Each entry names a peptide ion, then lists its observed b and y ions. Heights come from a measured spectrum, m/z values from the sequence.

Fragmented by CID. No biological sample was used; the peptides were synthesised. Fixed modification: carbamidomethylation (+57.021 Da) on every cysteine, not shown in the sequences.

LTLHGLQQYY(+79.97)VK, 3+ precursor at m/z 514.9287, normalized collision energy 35
<pre>
(215.139, 14) = b2
(245.109, 3) = y3^2
(246.181, 10) = y2
(261.655, 2) = b5^2
(318.197, 2) = b6^2
(326.641, 21) = y4^2
(328.223, 1) = b3
(382.227, 49) = b7^2
(390.670, 30) = y5^2
(446.256, 69) = b8^2
(454.699, 24) = y6^2
(465.282, 10) = b4
(489.211, 75) = y3
(522.303, 3) = b5
(527.788, 12) = b9^2
(539.752, 13) = y8^2
(608.282, 10) = y9^2
(635.388, 25) = b6
(649.302, 13) = b10^2
(652.274, 100) = y4
(664.824, 98) = y10^2
(698.837, 8) = b11^2
(715.347, 53) = y11^2
(763.446, 78) = b7
(780.333, 20) = y5
(891.505, 21) = b8
(908.391, 2) = y6
(1078.497, 1) = y8
</pre>

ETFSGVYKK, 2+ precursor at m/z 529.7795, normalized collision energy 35
<pre>
(414.734, 75) = y7^2
(438.271, 50) = y3
(465.198, 100) = b4
(594.361, 50) = y5
(681.393, 75) = y6
(828.461, 100) = y7
</pre>

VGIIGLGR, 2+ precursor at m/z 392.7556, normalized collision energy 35
<pre>
(157.097, 5) = b2
(175.119, 4) = y1
(232.140, 11) = y2
(270.181, 34) = b3
(314.711, 24) = y6^2
(343.221, 1) = y7^2
(345.224, 12) = y3
(383.265, 43) = b4
(402.246, 100) = y4
(440.287, 10) = b5
(515.330, 71) = y5
(553.371, 6) = b6
(610.392, 1) = b7
(628.414, 11) = y6
(685.436, 12) = y7
</pre>

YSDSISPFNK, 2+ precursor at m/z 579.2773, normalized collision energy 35
<pre>
(251.103, 15) = b2
(261.156, 5) = y2
(366.130, 10) = b3
(408.224, 5) = y3
(453.162, 15) = b4
(454.230, 3) = y8^2
(505.277, 39) = y4
(566.246, 28) = b5
(592.309, 100) = y5
(653.278, 9) = b6
(705.393, 21) = y6
(792.425, 20) = y7
(897.399, 2) = b8
(907.452, 38) = y8
(994.484, 9) = y9
(1011.442, 8) = b9
</pre>

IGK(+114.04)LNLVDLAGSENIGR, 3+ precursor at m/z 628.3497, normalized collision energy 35
<pre>
(232.140, 7) = y2
(345.224, 4) = y3
(366.685, 2) = y7^2
(402.204, 4) = y8^2
(413.251, 12) = b3
(426.769, 5) = b7^2
(459.267, 19) = y4
(484.282, 7) = b8^2
(516.259, 4) = y10^2
(526.335, 20) = b4
(540.824, 21) = b9^2
(565.794, 2) = y11^2
(576.343, 38) = b10^2
(588.310, 15) = y5
(604.854, 14) = b11^2
(640.378, 9) = b5
(648.370, 5) = b12^2
(675.342, 22) = y6
(679.357, 1) = y13^2
(712.891, 9) = b13^2
(732.363, 100) = y7
(753.462, 10) = b6
(769.912, 6) = b14^2
(803.401, 23) = y8
(826.454, 9) = b15^2
(852.530, 9) = b7
(854.965, 4) = b16^2
(885.479, 2) = y16^2
(916.485, 2) = y9
(967.557, 7) = b8
(1031.512, 6) = y10
(1080.641, 3) = b9
(1151.678, 2) = b10
</pre>